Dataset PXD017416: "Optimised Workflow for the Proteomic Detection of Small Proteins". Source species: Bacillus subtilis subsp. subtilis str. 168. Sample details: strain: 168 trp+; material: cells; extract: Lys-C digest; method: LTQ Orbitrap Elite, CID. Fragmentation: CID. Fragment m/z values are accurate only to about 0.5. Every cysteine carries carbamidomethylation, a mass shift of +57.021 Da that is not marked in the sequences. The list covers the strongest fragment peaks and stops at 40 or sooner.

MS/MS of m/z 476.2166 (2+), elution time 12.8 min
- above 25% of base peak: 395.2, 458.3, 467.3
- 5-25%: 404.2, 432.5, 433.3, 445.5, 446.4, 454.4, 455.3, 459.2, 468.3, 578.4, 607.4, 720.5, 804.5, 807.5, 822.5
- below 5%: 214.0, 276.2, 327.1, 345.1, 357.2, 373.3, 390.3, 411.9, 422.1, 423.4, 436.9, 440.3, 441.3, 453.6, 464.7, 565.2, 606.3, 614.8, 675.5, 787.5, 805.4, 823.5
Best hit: GSSLEDSEK
Match probability: 98%
Chemical formula: C37H62N10O19
Theoretical neutral mass: 950.4193 Da
Precursor mass error: -0.7 ppm
Share of listed intensity explained: 45%
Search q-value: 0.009
Source protein: Phosphoglucomutase (pgcA, P18159)
Order not shown by the fragments: G1-S2, E5-S7, E8-K9
Fragment ions: 467.3 -> parent-H2O++; 395.2 -> y7-H2O++; 607.4 -> y5; 807.5 -> y7; 404.2 -> y7++; 720.5 -> y6; 214.0 -> b3-H2O; 787.5 -> b8-H2O; 276.2 -> y2